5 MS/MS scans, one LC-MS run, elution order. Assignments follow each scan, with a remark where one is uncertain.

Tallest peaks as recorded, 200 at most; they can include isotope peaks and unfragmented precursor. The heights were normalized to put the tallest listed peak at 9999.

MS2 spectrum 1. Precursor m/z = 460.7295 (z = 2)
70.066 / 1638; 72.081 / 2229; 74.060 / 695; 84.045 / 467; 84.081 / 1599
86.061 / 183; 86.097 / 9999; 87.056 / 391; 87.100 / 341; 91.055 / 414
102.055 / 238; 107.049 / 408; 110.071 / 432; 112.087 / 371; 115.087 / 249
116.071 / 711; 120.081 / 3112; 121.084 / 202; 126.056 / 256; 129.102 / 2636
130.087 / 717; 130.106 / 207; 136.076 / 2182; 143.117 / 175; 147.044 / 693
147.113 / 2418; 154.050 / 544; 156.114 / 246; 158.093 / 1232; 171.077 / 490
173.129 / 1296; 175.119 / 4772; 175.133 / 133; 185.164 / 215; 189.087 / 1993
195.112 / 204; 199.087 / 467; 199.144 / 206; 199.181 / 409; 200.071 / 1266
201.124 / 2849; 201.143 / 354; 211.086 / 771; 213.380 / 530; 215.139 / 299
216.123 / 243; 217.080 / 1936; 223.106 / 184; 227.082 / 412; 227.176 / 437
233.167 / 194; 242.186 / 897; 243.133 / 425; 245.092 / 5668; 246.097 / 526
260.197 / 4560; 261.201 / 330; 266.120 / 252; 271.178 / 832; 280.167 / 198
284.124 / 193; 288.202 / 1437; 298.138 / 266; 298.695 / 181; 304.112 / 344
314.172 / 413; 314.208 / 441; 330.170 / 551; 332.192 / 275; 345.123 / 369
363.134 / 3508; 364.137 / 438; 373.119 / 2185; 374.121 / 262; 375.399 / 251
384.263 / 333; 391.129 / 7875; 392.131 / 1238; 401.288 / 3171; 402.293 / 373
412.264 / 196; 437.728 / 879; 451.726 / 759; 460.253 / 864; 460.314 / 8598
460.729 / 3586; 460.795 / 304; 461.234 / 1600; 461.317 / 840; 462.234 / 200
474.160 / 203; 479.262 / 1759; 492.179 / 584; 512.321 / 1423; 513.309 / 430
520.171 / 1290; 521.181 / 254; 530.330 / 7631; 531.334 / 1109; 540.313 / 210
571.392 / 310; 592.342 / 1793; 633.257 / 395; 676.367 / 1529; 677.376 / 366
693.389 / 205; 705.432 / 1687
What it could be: unknown

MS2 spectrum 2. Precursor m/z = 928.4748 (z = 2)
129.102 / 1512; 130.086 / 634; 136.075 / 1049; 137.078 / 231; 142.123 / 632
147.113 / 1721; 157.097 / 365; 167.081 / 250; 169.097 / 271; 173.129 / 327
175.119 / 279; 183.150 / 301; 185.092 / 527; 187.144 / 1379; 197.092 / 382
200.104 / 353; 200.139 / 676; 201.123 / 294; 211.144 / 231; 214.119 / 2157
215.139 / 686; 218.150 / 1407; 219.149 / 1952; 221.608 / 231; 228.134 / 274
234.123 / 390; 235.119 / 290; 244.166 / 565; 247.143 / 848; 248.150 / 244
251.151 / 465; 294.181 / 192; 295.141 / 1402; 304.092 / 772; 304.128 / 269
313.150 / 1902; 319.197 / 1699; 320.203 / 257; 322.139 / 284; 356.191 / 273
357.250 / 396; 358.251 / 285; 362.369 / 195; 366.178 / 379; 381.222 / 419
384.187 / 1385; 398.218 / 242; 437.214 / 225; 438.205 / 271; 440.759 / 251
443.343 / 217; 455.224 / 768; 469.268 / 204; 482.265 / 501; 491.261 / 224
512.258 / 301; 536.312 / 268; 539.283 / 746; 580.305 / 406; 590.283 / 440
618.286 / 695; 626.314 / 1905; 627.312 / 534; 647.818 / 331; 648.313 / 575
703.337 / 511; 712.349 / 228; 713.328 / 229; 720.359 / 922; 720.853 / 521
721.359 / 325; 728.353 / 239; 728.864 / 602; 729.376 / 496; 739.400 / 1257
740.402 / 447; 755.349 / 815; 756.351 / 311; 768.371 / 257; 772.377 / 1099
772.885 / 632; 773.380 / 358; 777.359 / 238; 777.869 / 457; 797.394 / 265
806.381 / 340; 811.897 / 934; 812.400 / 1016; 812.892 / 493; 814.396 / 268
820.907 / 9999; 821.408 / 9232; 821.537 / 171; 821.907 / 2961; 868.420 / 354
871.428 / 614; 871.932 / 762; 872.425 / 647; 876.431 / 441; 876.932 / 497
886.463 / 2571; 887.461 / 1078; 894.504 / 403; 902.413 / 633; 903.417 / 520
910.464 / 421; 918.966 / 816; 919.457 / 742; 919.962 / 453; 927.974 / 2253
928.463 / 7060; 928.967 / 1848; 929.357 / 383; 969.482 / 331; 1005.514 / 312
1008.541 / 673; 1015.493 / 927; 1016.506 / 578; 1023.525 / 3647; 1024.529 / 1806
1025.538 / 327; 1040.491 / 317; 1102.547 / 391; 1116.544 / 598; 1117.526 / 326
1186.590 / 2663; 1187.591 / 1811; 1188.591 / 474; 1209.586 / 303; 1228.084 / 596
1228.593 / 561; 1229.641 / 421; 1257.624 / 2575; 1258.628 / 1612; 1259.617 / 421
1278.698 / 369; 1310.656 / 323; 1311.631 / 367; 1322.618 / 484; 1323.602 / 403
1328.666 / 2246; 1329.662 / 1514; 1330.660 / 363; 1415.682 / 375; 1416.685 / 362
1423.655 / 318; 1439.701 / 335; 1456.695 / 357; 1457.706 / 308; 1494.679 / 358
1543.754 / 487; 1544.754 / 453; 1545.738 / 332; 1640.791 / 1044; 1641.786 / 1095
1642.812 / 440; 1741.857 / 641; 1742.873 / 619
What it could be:
1) LTPSQAAYHFISGYTAK via the M+1 peak (prob. 99%)
Share of listed intensity explained: 66%; Order not fixed by the main ion series: none
Assigned peaks: 147.113 (y1) | 218.150 (y2) | 319.197 (y3) | 482.265 (y4) | 539.283 (y5) | 626.314 (y6) | 739.400 (y7) | 886.463 (y8) | 1023.525 (y9) | 1186.590 (y10) | 1257.624 (y11) | 1328.666 (y12) | 728.864 (y13^2) | 1543.754 (y14) | 772.377 (y14^2) | 1640.791 (y15) | 820.907 (y15^2) | 1741.857 (y16) | 871.428 (y16^2) | 215.139 (b2) | 969.482 (b9) | 1116.544 (b10) | 1229.641 (b11) | 129.102 (y1-H2O) | 130.086 (y1-NH3) | 200.139 (y2-H2O) | 201.123 (y2-NH3) | 1005.514 (y9-H2O) | 1310.656 (y12-H2O) | 1311.631 (y12-NH3) | 1439.701 (y13-NH3) | 720.359 (y13-NH3^2) | 811.897 (y15-H2O^2) | 812.400 (y15-NH3^2) | 294.181 (b3-H2O) | 580.305 (b6-H2O) | 187.144 (a2) | 918.966 (p-H2O^2) | 927.974 (p^2) | 157.097 (internal PS-CO) | 167.081 (internal PS-H2O) | 185.092 (internal PS) | 200.104 (internal QA) | 295.141 (internal PSQ-H2O) | 304.128 (internal GYT-H2O) | 313.150 (internal PSQ) | 322.139 (internal GYT) | 384.187 (internal PSQA) | 398.218 (internal HFI) | 455.224 (internal PSQAA) | 618.286 (internal PSQAAY) | 136.075 (immonium Y) | 137.078 (immonium Y iso1) | 320.203 (y3 iso1) | 627.312 (y6 iso1) | 740.402 (y7 iso1) | 772.885 (y14^2 iso1) | 773.380 (y14^2 iso2) | 821.408 (y15^2 iso1) | 821.907 (y15^2 iso2) | 871.932 (y16^2 iso1) | 887.461 (y8 iso1) | 1024.529 (y9 iso1) | 1025.538 (y9 iso2) | 1187.591 (y10 iso1) | 1188.591 (y10 iso2) | 1258.628 (y11 iso1) | 1329.662 (y12 iso1) | 1330.660 (y12 iso2) | 1544.754 (y14 iso1) | 1641.786 (y15 iso1) | 1742.873 (y16 iso1)

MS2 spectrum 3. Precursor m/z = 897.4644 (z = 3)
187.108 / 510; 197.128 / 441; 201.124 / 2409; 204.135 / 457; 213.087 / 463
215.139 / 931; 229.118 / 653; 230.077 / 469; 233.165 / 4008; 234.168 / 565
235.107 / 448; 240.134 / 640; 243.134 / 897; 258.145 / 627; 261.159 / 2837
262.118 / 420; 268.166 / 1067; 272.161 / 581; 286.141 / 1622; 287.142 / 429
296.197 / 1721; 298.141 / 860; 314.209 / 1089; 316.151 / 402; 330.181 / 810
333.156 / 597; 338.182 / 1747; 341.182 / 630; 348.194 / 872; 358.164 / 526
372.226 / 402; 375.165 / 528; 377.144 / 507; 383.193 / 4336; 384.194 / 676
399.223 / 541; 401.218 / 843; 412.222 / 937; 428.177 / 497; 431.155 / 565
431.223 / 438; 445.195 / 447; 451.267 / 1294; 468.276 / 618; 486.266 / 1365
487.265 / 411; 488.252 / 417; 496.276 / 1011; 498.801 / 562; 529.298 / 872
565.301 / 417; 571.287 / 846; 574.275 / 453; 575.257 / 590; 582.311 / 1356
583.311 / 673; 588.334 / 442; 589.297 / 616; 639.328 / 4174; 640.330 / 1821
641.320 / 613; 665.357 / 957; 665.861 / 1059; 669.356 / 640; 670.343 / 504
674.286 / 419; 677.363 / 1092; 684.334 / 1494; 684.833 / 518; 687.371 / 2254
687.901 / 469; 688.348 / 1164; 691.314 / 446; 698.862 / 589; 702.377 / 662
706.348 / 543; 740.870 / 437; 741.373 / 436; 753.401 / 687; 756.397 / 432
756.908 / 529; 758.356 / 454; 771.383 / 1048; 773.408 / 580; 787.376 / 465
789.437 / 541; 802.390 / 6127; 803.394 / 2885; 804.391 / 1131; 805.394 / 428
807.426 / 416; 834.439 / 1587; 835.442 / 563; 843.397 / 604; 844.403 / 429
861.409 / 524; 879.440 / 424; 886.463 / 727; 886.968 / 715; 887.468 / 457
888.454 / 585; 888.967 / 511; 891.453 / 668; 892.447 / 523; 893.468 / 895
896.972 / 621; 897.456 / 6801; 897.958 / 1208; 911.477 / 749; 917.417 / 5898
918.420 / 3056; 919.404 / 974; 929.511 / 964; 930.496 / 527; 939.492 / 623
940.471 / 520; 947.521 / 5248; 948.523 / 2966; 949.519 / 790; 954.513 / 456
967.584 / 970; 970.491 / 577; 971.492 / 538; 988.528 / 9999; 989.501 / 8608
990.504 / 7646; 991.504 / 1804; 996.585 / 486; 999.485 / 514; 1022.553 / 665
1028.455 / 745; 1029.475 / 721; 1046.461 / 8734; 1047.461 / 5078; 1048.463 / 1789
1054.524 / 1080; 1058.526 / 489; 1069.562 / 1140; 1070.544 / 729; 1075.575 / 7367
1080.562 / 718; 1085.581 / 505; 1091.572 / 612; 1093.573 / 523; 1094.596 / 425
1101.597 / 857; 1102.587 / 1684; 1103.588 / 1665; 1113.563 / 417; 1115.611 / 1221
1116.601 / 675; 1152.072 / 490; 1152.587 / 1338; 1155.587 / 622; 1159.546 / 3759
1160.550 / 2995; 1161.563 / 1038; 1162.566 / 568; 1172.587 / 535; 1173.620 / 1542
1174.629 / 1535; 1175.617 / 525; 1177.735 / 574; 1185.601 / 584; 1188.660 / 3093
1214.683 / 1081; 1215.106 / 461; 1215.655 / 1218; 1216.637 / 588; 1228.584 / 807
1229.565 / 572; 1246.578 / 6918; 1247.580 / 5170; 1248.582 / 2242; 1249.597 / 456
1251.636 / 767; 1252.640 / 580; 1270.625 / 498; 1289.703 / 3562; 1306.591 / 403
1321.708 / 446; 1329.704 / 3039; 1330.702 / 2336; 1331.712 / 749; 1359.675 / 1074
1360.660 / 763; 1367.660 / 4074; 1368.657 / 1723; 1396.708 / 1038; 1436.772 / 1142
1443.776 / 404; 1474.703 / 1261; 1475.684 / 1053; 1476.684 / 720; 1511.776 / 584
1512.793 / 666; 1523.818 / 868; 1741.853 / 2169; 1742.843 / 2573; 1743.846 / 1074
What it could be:
1) IFSAGTEKIPAVDISLEDYGMLYR via the M+2 peak (prob. 99%)
Share of listed intensity explained: 50%; Order not fixed by the main ion series: I1-F2, A4-E7, P10-A11, Y23-R24
Assigned peaks: 338.182 (y2) | 451.267 (y3) | 582.311 (y4) | 639.328 (y5) | 802.390 (y6) | 917.417 (y7) | 1046.461 (y8) | 1159.546 (y9) | 1246.578 (y10) | 1359.675 (y11) | 1474.703 (y12) | 787.376 (y13^2) | 1741.853 (y15) | 261.159 (b2) | 348.194 (b3) | 706.348 (b7) | 834.439 (b8) | 947.521 (b9) | 1115.611 (b11) | 1214.683 (b12) | 1329.704 (b13) | 665.357 (b13^2) | 1028.455 (y8-H2O) | 1228.584 (y10-H2O) | 1229.565 (y10-NH3) | 330.181 (b3-H2O) | 401.218 (b4-H2O) | 929.511 (b9-H2O) | 930.496 (b9-NH3) | 1512.793 (b15-NH3) | 756.908 (b15-NH3^2) | 233.165 (a2) | 201.124 (internal IS) | 215.139 (internal LE-CO) | 229.118 (internal DI) | 235.107 (internal FS) | 240.134 (internal EK-H2O) | 243.134 (internal LE) | 258.145 (internal EK) | 268.166 (internal PAV) | 286.141 (internal AVD) | 296.197 (internal ISL-H2O) | 298.141 (internal DIS-H2O) | 314.209 (internal ISL) | 316.151 (internal DIS) | 358.164 (internal LED) | 383.193 (internal PAVD) | 399.223 (internal AVDI) | 445.195 (internal SLED) | 496.276 (internal PAVDI) | 583.311 (internal PAVDIS) | 234.168 (a2 iso1) | 287.142 (internal AVD iso1) | 384.194 (internal PAVD iso1) | 640.330 (y5 iso1) | 665.861 (b13^2 iso1) | 803.394 (y6 iso1) | 804.391 (y6 iso2) | 805.394 (y6 iso3) | 835.442 (b8 iso1) | 918.420 (y7 iso1) | 948.523 (b9 iso1) | 949.519 (b9 iso2) | 1047.461 (y8 iso1) | 1048.463 (y8 iso2) | 1160.550 (y9 iso1) | 1161.563 (y9 iso2) | 1162.566 (y9 iso3) | 1247.580 (y10 iso1) | 1248.582 (y10 iso2) | 1249.597 (y10 iso3) | 1330.702 (b13 iso1) | 1331.712 (b13 iso2) | 1742.843 (y15 iso1) | 1743.846 (y15 iso2)

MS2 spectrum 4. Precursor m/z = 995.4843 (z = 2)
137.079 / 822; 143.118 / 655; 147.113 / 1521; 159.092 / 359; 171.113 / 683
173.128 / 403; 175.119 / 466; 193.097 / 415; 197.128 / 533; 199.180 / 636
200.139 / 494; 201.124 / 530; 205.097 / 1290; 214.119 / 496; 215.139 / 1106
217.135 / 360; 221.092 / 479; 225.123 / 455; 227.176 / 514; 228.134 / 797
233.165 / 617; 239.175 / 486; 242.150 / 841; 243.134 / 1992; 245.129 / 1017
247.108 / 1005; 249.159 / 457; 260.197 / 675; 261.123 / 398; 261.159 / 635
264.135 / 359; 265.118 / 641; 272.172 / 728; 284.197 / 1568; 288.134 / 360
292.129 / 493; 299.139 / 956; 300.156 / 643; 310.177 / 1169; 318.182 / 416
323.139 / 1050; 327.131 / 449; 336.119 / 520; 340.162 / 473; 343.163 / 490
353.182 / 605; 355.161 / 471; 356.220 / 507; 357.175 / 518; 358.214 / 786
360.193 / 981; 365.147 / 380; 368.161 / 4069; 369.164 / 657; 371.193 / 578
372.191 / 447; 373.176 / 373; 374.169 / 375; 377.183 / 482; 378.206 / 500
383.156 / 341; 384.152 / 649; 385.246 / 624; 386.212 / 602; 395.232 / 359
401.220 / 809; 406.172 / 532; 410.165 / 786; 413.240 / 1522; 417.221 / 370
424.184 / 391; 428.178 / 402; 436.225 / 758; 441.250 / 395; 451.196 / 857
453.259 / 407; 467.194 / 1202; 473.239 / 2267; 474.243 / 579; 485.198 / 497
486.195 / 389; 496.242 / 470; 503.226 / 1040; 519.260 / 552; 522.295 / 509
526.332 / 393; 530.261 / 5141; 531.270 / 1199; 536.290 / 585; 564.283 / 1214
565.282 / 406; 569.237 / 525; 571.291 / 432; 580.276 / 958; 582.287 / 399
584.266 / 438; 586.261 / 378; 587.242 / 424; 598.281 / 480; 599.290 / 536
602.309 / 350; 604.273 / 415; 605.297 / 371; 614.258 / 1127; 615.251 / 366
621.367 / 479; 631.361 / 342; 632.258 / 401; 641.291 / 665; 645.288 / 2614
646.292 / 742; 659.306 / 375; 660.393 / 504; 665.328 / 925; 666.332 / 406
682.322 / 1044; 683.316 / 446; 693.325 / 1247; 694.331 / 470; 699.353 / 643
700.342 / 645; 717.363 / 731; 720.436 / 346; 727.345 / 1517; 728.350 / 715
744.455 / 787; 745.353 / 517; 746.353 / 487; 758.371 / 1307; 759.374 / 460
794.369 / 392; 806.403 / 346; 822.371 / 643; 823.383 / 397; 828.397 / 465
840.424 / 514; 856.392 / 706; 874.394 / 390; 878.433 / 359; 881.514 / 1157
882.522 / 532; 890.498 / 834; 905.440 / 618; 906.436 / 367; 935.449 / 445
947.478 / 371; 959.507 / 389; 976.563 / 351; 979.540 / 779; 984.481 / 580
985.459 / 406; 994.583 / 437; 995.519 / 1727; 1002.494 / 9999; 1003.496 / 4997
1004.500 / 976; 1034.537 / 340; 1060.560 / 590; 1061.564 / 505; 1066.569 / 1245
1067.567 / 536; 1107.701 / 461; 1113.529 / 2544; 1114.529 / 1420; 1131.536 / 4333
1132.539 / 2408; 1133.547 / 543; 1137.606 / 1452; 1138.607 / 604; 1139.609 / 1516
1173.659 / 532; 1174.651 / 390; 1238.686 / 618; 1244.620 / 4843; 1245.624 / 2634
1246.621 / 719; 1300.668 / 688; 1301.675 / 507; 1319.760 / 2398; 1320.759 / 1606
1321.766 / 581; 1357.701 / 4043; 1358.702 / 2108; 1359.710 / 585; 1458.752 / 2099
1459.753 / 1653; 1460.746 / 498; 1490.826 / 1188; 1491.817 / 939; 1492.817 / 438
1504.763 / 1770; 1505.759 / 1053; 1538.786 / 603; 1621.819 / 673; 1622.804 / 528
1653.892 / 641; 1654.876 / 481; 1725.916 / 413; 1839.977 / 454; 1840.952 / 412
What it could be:
1) FGYYTLIEPFIDGYYK via the M+1 peak (prob. 99%)
Share of listed intensity explained: 52%; Order not fixed by the main ion series: F1-G2
Assigned peaks: 147.113 (y1) | 310.177 (y2) | 473.239 (y3) | 530.261 (y4) | 645.288 (y5) | 758.371 (y6) | 905.440 (y7) | 1002.494 (y8) | 1131.536 (y9) | 1244.620 (y10) | 1357.701 (y11) | 1458.752 (y12) | 1621.819 (y13) | 205.097 (b2) | 368.161 (b3) | 745.353 (b6) | 984.481 (y8-H2O) | 985.459 (y8-NH3) | 1113.529 (y9-H2O) | 614.258 (b5-H2O) | 727.345 (b6-H2O) | 840.424 (b7-H2O) | 340.162 (a3) | 717.363 (a6) | 193.097 (internal GY-CO) | 197.128 (internal TL-H2O) | 199.180 (internal LI-CO) | 215.139 (internal TL) | 217.135 (internal PF-CO) | 221.092 (internal GY) | 225.123 (internal IE-H2O) | 227.176 (internal LI) | 233.165 (internal FI-CO) | 243.134 (internal IE) | 245.129 (internal PF) | 247.108 (internal YT-H2O) | 261.159 (internal FI) | 265.118 (internal YT) | 299.139 (internal YY-CO) | 327.131 (internal YY) | 336.119 (internal DGY) | 356.220 (internal LIE) | 358.214 (internal PFI) | 374.169 (internal EPF) | 693.325 (internal PFIDGY) | 369.164 (b3 iso1) | 474.243 (y3 iso1) | 531.270 (y4 iso1) | 646.292 (y5 iso1) | 694.331 (internal PFIDGY iso1) | 728.350 (b6-H2O iso1) | 746.353 (b6 iso1) | 759.374 (y6 iso1) | 906.436 (y7 iso1) | 1003.496 (y8 iso1) | 1004.500 (y8 iso2) | 1114.529 (y9-H2O iso1) | 1132.539 (y9 iso1) | 1133.547 (y9 iso2) | 1245.624 (y10 iso1) | 1246.621 (y10 iso2) | 1358.702 (y11 iso1) | 1359.710 (y11 iso2) | 1459.753 (y12 iso1) | 1460.746 (y12 iso2)

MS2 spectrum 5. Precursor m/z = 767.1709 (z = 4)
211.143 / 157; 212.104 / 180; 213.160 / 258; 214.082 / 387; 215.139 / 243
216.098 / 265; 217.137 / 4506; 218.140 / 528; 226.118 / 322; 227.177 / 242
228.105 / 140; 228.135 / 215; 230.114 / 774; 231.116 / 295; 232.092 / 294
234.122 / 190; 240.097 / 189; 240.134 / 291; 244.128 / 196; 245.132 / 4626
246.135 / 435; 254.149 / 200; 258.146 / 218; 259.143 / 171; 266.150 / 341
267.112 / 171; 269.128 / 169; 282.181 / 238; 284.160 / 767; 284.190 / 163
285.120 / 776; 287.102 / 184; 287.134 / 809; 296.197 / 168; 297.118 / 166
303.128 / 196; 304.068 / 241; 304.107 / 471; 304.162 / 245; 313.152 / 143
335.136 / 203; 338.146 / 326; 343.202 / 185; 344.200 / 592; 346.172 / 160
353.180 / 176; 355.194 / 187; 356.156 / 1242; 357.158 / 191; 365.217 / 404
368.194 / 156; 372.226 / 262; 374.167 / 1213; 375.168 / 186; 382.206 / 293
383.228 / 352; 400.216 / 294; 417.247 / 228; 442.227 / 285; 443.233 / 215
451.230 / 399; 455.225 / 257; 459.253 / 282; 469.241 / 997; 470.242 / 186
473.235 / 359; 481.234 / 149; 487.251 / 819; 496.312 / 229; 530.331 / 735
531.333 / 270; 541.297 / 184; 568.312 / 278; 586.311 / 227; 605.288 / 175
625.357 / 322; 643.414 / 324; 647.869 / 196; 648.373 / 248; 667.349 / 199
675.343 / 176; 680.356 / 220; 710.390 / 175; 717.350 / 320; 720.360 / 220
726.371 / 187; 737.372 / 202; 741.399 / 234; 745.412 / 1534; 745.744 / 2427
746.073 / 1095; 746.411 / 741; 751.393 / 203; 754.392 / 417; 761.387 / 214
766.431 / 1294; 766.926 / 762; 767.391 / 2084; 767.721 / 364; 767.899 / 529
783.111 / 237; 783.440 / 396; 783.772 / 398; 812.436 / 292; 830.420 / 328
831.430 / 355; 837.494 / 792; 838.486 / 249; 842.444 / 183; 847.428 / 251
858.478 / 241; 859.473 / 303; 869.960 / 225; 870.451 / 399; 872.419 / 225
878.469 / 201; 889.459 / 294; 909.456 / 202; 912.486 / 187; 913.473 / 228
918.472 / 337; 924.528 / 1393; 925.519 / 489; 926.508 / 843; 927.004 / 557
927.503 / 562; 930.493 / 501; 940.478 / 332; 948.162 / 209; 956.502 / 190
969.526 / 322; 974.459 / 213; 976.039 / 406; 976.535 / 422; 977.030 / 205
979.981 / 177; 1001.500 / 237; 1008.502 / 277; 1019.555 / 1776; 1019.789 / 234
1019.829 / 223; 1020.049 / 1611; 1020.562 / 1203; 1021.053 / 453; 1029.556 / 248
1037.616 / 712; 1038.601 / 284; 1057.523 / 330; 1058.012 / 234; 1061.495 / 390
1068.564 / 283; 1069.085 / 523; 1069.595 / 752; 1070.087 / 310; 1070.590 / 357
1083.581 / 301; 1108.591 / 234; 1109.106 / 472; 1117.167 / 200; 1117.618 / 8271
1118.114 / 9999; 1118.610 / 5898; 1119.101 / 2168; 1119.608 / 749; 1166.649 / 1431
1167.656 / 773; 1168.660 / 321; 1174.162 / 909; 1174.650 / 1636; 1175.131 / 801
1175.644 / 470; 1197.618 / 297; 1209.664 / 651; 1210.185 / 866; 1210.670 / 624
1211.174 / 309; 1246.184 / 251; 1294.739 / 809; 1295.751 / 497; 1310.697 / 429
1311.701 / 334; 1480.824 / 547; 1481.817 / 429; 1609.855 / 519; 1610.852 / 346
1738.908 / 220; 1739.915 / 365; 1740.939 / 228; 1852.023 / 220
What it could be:
1) LMVSGSAALPVSVLEEWKEISGHILLER via the M+2 peak (prob. 99%)
Share of listed intensity explained: 63%; Order not fixed by the main ion series: L1-M2, S6-A7, G22-H23, E27-R28
Assigned peaks: 304.162 (y2) | 417.247 (y3) | 530.331 (y4) | 643.414 (y5) | 837.494 (y7) | 924.528 (y8) | 1037.616 (y9) | 1166.649 (y10) | 1294.739 (y11) | 647.869 (y11^2) | 1480.824 (y12) | 1609.855 (y13) | 1738.908 (y14) | 869.960 (y14^2) | 1852.023 (y15) | 926.508 (y15^2) | 976.039 (y16^2) | 1019.555 (y17^2) | 1069.085 (y18^2) | 1117.618 (y19^2) | 745.412 (y19^3) | 1174.162 (y20^2) | 783.111 (y20^3) | 1209.664 (y21^2) | 859.473 (y23^3) | 878.469 (y24^3) | 245.132 (b2) | 344.200 (b3) | 717.350 (b8) | 287.134 (y2-NH3) | 400.216 (y3-NH3) | 1108.591 (y19-H2O^2) | 1109.106 (y19-NH3^2) | 812.436 (b9-H2O) | 217.137 (a2) | 211.143 (internal LP) | 212.104 (internal SAA-H2O) | 213.160 (internal VL) | 214.082 (internal SGS-H2O) | 216.098 (internal GSA) | 226.118 (internal VSG-H2O) | 227.177 (internal IL) | 230.114 (internal SAA) | 231.116 (internal MV) | 232.092 (internal SGS) | 240.134 (internal KE-H2O) | 244.128 (internal VSG) | 258.146 (internal KE) | 266.150 (internal PVS-H2O) | 282.181 (internal ALP) | 284.160 (internal PVS) | 303.128 (internal SGSA) | 375.168 (internal MVSG) | 383.228 (internal PVSV) | 496.312 (internal PVSVL) | 625.357 (internal PVSVLE) | 218.140 (a2 iso1) | 246.135 (b2 iso1) | 531.333 (y4 iso1) | 648.373 (y11^2 iso1) | 745.744 (y19^3 iso1) | 746.073 (y19^3 iso2) | 746.411 (y19^3 iso3) | 783.440 (y20^3 iso1) | 783.772 (y20^3 iso2) | 927.004 (y15^2 iso1) | 927.503 (y15^2 iso2) | 976.535 (y16^2 iso1) | 977.030 (y16^2 iso2) | 1020.049 (y17^2 iso1) | 1069.595 (y18^2 iso1) | 1118.114 (y19^2 iso1) | 1118.610 (y19^2 iso2) | 1167.656 (y10 iso1) | 1168.660 (y10 iso2) | 1295.751 (y11 iso1) | 1481.817 (y12 iso1) | 1610.852 (y13 iso1) | 1739.915 (y14 iso1)

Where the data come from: Sample from Maribacter sp. MAR_2009_72. Proteolytic enzyme: trypsin. Recorded with HCD fragmentation (instrument: Q Exactive HF).